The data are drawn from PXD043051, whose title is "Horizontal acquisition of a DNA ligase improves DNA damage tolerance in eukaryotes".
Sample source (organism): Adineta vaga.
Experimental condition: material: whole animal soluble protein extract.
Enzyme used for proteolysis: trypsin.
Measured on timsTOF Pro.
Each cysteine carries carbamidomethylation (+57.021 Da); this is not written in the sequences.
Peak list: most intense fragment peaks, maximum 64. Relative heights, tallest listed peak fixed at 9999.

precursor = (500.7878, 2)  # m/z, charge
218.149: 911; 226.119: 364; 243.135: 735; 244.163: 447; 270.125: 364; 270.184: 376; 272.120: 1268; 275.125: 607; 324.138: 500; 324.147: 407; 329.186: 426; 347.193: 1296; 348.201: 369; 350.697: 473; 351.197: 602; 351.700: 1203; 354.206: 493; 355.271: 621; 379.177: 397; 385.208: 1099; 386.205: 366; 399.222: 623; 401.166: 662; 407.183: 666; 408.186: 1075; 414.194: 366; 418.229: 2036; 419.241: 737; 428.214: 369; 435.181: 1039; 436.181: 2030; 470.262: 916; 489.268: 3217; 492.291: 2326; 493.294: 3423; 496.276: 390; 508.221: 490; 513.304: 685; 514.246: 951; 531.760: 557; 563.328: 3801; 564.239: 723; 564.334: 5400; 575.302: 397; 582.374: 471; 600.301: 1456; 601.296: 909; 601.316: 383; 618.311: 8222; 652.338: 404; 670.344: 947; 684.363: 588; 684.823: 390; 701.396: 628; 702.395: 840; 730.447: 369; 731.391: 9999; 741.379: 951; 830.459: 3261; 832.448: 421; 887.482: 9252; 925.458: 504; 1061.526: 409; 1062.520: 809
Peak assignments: {"218.15": "y2", "347.19": "y3", "418.23": "y4", "489.27": "y5", "618.31": "y6", "731.39": "y7", "830.46": "y8", "887.48": "y9", "270.18": "b3", "329.19": "y3-H2O", "600.30": "y6-H2O", "243.14": "int(LE)", "385.21": "int(LEAA)", "399.22": "int(GVLE)", "401.17": "int(EAAE)"}
Best match: IGVLEAAEAK (confidence 99%)
Precursor mass error: +1.0 ppm
Matched intensity: 50%
Backbone bonds with an ion: 8 of 9
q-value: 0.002
Observed mass: 999.561 Da